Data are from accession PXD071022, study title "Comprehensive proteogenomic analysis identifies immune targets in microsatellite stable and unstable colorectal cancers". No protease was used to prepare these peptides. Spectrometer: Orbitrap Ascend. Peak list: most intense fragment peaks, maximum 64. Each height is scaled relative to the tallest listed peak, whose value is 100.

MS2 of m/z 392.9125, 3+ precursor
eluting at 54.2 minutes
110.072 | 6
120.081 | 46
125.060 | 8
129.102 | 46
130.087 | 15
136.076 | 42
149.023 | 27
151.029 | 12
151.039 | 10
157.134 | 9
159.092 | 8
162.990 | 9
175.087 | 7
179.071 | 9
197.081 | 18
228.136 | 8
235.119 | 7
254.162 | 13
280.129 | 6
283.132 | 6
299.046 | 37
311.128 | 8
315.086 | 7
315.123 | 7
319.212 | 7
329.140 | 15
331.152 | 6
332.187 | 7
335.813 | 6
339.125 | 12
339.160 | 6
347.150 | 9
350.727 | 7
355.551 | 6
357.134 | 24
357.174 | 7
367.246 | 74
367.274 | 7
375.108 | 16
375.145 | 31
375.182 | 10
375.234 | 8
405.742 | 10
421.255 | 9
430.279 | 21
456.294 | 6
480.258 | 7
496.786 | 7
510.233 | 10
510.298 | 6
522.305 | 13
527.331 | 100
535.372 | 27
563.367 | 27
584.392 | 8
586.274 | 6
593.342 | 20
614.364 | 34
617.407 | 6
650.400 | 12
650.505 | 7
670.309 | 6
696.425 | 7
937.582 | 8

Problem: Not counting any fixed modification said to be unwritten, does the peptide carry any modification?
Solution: No, none.

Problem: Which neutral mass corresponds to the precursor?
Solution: Take the m/z, subtract 1.00728, multiply what remains by 3, and you get 1175.716 Da.

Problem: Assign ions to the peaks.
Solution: {"y4": 430.28, "y5 +P": 527.33, "y6 +S": 614.36, "y8^2 +PV": 405.74, "b2 +RP": 254.16, "b3 +L": 367.25, "b5 +PV": 563.37, "b6 +S": 650.40, "a5": 535.37}

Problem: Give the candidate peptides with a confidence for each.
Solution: RPLPVSPARAL
Probability correct: 0.99

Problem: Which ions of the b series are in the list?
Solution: b2, b3, b5 and b6.

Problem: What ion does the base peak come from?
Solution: At m/z 527.331 the ion is y5, which denotes the last 5 residues (PARAL), charge 1+.